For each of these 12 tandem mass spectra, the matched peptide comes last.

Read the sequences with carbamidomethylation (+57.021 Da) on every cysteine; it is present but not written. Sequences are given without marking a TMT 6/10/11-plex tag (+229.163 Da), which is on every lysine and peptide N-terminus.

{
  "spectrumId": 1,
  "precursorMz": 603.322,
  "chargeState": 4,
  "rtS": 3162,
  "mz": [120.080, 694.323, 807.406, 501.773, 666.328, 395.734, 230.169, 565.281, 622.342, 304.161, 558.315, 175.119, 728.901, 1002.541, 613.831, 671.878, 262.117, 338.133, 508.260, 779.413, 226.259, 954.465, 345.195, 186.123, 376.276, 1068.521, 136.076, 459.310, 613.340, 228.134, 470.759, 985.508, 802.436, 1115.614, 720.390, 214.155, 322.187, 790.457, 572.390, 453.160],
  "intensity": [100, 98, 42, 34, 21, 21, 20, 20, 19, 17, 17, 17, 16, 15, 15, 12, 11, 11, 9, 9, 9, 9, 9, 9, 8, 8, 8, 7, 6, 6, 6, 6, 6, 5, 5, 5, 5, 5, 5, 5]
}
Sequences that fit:
#1 DYGEIFNVQLPDKEER, 99%
Molecular formula: C102[13C]8H170N24[15N]2O34
Calculated monoisotopic mass: 2409.2582 Da
Species: Homo sapiens
Labelled peaks: 120.080 = imm(F) | 136.076 = imm(Y) | 175.119 = y1 | 228.134 = int. VQ | 230.169 = intact tag | 262.117 = int. FN | 304.161 = y2 | 345.195 = b1 | 395.734 = y4 2+ | 501.773 = y6 2+ | 508.260 = b2 | 558.315 = y7 2+ | 565.281 = b3 | 613.340 = y8-H2O 2+ | 613.831 = y8-NH3 2+ | 622.342 = y8 2+ | 666.328 = a4 | 671.878 = y9 2+ | 694.323 = b4 | 720.390 = y10-NH3 2+ | 728.901 = y10 2+ | 779.413 = a5 | 790.457 = y4 | 802.436 = y11 2+ | 807.406 = b5 | 954.465 = b6 | 985.508 = y6-NH3 | 1002.541 = y6 | 1068.521 = b7 | 1115.614 = y7

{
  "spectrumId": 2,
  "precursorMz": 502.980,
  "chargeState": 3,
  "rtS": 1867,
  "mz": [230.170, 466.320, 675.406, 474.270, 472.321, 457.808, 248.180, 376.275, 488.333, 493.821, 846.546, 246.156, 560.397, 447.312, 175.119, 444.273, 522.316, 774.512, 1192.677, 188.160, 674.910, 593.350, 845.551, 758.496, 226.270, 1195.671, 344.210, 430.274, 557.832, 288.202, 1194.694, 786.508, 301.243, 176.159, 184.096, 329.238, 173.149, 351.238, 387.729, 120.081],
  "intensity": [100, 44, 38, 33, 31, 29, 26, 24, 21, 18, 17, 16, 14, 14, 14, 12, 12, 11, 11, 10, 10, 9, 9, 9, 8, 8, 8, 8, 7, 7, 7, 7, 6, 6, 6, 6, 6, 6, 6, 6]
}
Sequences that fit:
#1 KNMDLAK, 90%
Molecular formula: C58[13C]12H122N13[15N]3O17S
Calculated monoisotopic mass: 1505.9208 Da
Species: Homo sapiens
Labelled peaks: 230.170 = intact tag | 351.238 = b2 2+ | 376.275 = y1 | 447.312 = y2 | 474.270 = b4 2+ | 560.397 = y3

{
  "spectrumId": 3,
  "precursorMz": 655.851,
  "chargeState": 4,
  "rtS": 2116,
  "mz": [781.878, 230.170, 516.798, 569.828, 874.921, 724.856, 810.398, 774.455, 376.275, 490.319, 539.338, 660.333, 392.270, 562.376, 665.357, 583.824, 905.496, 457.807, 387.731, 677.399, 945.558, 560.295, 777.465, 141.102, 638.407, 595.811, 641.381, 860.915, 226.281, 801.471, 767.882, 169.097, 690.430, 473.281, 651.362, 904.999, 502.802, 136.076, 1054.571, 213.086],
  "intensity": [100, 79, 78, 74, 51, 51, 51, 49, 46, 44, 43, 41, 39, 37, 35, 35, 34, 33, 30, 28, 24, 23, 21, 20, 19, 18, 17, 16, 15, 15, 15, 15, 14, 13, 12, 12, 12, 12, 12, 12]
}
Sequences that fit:
#1 DKEQCAEENIPASSLNK, 99%
Molecular formula: C102[13C]12H189N26[15N]3O38S
Calculated monoisotopic mass: 2619.3783 Da
Species: Homo sapiens
Labelled peaks: 230.170 = intact tag | 376.275 = y1 | 473.281 = y7 2+ | 490.319 = y2 | 560.295 = b5 2+ | 595.811 = b6 2+ | 651.362 = y10 2+ | 660.333 = b7 2+ | 690.430 = y4 | 724.856 = b8 2+ | 777.465 = y5 | 781.878 = b9 2+ | 945.558 = y7

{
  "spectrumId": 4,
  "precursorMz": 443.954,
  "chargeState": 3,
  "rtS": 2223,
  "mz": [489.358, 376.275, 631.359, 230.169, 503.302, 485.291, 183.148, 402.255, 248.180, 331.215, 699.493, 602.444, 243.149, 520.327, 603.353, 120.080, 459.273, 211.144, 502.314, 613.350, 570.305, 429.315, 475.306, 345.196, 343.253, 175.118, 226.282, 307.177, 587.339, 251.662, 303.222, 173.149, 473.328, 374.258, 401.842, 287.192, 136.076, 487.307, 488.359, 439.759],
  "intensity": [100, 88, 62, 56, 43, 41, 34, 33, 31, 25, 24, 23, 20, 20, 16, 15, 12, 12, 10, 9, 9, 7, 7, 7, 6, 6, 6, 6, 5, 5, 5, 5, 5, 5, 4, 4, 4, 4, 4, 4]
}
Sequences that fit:
#1 TATQPLLK, 99%
Molecular formula: C55[13C]8H110N12[15N]2O16
Calculated monoisotopic mass: 1328.8433 Da
Species: Homo sapiens
Labelled peaks: 183.148 = int. PL-CO | 211.144 = int. PL | 230.169 = intact tag | 303.222 = a1 | 331.215 = b1 | 374.258 = a2 | 376.275 = y1 | 402.255 = b2 | 475.306 = a3 | 485.291 = b3-H2O | 489.358 = y2 | 503.302 = b3 | 602.444 = y3 | 613.350 = b4-H2O | 631.359 = b4 | 699.493 = y4

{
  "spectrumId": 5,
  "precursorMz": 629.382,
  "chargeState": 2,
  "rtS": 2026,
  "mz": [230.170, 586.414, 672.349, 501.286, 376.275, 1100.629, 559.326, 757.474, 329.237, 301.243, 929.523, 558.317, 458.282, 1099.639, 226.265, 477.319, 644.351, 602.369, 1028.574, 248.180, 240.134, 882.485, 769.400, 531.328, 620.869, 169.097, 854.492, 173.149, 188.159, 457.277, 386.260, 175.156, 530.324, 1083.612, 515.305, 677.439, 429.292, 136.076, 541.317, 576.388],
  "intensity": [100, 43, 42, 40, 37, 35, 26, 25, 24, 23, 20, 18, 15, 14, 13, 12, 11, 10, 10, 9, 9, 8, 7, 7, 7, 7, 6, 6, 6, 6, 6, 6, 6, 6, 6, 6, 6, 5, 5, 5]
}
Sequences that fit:
#1 VGDGNPLK, 99%
Molecular formula: C50[13C]8H98N12[15N]2O16
Calculated monoisotopic mass: 1256.7494 Da
Species: Homo sapiens
Labelled peaks: 230.170 = intact tag | 301.243 = a1 | 329.237 = b1 | 376.275 = y1 | 386.260 = b2 | 501.286 = b3 | 586.414 = y3 | 620.869 = precursor-NH3 2+ | 644.351 = a5 | 672.349 = b5 | 757.474 = y5 | 769.400 = b6 | 854.492 = y6-H2O | 882.485 = b7 | 929.523 = y7

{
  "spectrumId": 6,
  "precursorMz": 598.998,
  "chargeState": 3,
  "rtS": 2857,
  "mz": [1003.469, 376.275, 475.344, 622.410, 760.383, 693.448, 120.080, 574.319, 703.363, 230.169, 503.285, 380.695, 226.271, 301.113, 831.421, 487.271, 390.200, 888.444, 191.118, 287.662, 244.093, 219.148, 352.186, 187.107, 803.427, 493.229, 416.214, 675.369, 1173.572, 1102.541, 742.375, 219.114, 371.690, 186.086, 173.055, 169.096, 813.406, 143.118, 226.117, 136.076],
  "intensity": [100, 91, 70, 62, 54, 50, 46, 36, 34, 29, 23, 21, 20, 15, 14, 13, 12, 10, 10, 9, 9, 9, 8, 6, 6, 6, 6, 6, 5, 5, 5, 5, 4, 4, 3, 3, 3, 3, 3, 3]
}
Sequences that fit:
#1 CLAEGAGDVAFVK, 99%
Molecular formula: C74[13C]8H133N17[15N]2O23S
Calculated monoisotopic mass: 1793.9752 Da
Species: Homo sapiens
Labelled peaks: 120.080 = imm(F) | 173.055 = int. GD | 186.086 = int. GAG | 191.118 = int. AF-CO | 219.114 = int. AF | 230.169 = intact tag | 244.093 = int. AGD | 301.113 = int. GAGD | 376.275 = y1 | 390.200 = b1 | 475.344 = y2 | 503.285 = b2 | 574.319 = b3 | 622.410 = y3 | 675.369 = a4 | 693.448 = y4 | 703.363 = b4 | 742.375 = b5-H2O | 760.383 = b5 | 803.427 = a6 | 813.406 = b6-H2O | 831.421 = b6 | 888.444 = b7 | 1003.469 = b8 | 1102.541 = b9 | 1173.572 = b10

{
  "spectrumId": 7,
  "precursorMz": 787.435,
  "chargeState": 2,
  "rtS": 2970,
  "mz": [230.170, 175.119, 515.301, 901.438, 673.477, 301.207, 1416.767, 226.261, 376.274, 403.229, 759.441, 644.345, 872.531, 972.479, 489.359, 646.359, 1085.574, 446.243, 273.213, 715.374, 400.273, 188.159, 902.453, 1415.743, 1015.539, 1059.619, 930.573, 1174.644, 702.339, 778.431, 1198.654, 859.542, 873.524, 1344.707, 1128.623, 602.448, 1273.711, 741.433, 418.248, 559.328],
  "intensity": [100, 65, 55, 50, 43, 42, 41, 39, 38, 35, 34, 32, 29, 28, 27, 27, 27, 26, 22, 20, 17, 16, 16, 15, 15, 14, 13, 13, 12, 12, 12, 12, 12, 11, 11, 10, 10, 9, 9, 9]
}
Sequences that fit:
#1 SEISLLPSDIDR, 99%
Molecular formula: C65[13C]4H117N16[15N]O24
Calculated monoisotopic mass: 1572.8562 Da
Species: Homo sapiens
Labelled peaks: 175.119 = y1 | 230.170 = intact tag | 403.229 = y3 | 418.248 = a2 | 446.243 = b2 | 559.328 = b3 | 646.359 = b4 | 702.339 = y6 | 741.433 = b5-H2O | 759.441 = b5 | 778.431 = precursor-H2O 2+ | 872.531 = b6 | 1015.539 = y9 | 1128.623 = y10

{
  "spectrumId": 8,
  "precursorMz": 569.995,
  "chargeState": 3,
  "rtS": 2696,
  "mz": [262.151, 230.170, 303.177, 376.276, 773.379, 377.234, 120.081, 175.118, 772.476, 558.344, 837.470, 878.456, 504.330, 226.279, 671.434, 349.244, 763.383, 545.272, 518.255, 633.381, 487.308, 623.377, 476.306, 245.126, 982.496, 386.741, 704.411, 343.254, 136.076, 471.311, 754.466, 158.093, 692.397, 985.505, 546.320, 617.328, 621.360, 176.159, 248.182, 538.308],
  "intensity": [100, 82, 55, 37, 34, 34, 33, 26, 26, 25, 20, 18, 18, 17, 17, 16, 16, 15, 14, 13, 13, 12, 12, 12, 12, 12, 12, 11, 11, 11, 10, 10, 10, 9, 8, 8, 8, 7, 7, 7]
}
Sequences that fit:
#1 LQSLTMTAEQK, 99%
Molecular formula: C68[13C]8H132N16[15N]2O23S
Calculated monoisotopic mass: 1706.9643 Da
Labelled peaks: 230.170 = intact tag | 343.254 = b1 | 376.276 = y1 | 471.311 = b2 | 487.308 = y2-NH3 | 504.330 = y2 | 558.344 = b3 | 633.381 = y3 | 671.434 = b4 | 704.411 = y4 | 754.466 = b5-H2O | 772.476 = b5

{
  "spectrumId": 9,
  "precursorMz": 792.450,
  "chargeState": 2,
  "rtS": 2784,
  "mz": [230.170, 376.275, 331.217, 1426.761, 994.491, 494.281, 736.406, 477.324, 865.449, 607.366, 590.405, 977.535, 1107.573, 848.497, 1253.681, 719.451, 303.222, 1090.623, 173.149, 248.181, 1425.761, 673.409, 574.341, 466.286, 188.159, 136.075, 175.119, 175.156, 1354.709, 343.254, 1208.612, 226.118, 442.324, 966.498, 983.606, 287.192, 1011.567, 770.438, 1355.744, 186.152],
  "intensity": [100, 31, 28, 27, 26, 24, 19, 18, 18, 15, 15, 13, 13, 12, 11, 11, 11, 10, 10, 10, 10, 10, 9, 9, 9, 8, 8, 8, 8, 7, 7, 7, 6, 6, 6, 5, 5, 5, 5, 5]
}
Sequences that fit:
#1 TYLEEELTK, 99%
Molecular formula: C66[13C]8H120N12[15N]2O23
Calculated monoisotopic mass: 1582.8860 Da
Labelled peaks: 136.075 = imm(Y) | 230.170 = intact tag | 303.222 = a1 | 331.217 = b1 | 376.275 = y1 | 466.286 = a2 | 477.324 = y2 | 494.281 = b2 | 590.405 = y3 | 607.366 = b3 | 719.451 = y4 | 736.406 = b4 | 848.497 = y5 | 865.449 = b5 | 966.498 = a6 | 977.535 = y6 | 994.491 = b6 | 1090.623 = y7 | 1107.573 = b7 | 1208.612 = b8 | 1253.681 = y8

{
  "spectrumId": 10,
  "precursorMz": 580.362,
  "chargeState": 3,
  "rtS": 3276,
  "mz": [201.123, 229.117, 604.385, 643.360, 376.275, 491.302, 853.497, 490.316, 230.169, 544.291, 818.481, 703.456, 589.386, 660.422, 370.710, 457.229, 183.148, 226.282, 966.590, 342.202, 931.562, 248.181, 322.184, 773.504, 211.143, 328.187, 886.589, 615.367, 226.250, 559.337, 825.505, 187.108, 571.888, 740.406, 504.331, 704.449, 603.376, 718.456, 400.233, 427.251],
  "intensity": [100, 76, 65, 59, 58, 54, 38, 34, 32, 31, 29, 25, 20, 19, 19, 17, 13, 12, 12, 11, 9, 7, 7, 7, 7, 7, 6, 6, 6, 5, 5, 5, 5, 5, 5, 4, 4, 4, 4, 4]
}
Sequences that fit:
#1 DAQVPIILAVNK, 90%
Molecular formula: C74[13C]8H141N17[15N]2O21
Calculated monoisotopic mass: 1738.0759 Da
Species: Homo sapiens
Labelled peaks: 230.169 = intact tag | 376.275 = y1 | 490.316 = y2 | 544.291 = b3 | 589.386 = y3 | 615.367 = a4 | 643.360 = b4 | 660.422 = y4 | 740.406 = b5 | 773.504 = y5 | 825.505 = a6 | 853.497 = b6 | 886.589 = y6

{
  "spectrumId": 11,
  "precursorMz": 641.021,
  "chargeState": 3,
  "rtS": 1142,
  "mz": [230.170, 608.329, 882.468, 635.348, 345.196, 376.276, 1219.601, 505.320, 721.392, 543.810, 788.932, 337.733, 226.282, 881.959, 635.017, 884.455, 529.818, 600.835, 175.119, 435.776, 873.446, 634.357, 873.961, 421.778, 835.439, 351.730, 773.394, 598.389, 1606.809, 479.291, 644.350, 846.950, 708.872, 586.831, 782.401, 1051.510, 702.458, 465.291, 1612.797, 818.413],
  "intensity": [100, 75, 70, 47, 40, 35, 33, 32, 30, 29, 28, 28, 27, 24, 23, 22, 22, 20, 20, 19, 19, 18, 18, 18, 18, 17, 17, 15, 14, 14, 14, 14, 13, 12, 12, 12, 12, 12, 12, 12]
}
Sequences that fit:
#1 DKPASENSEEK, 99%
Molecular formula: C73[13C]12H140N17[15N]3O29
Calculated monoisotopic mass: 1920.0409 Da
Species: Homo sapiens
Labelled peaks: 230.170 = intact tag | 345.196 = b1 | 351.730 = b2 2+ | 376.276 = y1 | 435.776 = b4 2+ | 479.291 = b5 2+ | 505.320 = y2 | 543.810 = b6 2+ | 600.835 = b7 2+ | 634.357 = y3 | 635.017 = precursor-H2O 3+ | 635.348 = precursor-NH3 3+ | 644.350 = b8 2+ | 702.458 = b2 | 708.872 = b9 2+ | 721.392 = y4 | 773.394 = b10 2+ | 788.932 = y10 2+ | 818.413 = y5-NH3 | 835.439 = y5 | 1051.510 = y7 | 1219.601 = y9

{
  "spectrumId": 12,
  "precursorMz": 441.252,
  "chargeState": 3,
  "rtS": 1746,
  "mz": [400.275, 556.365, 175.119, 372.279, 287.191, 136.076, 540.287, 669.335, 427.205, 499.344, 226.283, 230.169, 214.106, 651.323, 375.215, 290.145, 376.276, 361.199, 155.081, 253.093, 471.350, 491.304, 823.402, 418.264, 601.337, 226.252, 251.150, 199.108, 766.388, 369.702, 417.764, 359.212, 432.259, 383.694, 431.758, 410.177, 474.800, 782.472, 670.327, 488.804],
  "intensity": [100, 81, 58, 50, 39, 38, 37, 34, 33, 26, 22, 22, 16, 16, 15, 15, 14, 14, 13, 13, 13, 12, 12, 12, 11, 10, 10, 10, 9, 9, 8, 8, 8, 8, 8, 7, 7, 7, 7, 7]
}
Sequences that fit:
#1 GLVGPELHDR, 99%
Molecular formula: C55[13C]4H97N16[15N]O17
Calculated monoisotopic mass: 1320.7353 Da
Species: Homo sapiens
Labelled peaks: 155.081 = int. GP | 175.119 = y1 | 214.106 = y3 2+ | 230.169 = intact tag | 251.150 = int. LH | 253.093 = int. HD | 287.191 = b1 | 290.145 = y2 | 372.279 = a2 | 383.694 = y6 2+ | 400.275 = b2 | 410.177 = y3-NH3 | 427.205 = y3 | 471.350 = a3 | 499.344 = b3 | 540.287 = y4 | 556.365 = b4 | 651.323 = y5-H2O | 669.335 = y5 | 766.388 = y6 | 823.402 = y7

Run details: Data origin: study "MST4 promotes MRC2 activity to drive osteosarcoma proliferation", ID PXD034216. The sample analysed here came from Homo sapiens. The sample: strain: SaOS-2; material: osteosarcoma cells; tmt mix: MST4 overexpression and empty vector control, three replicates each. The protein sample was treated with trypsin for digestion. Data were collected with HCD fragmentation on Orbitrap Fusion.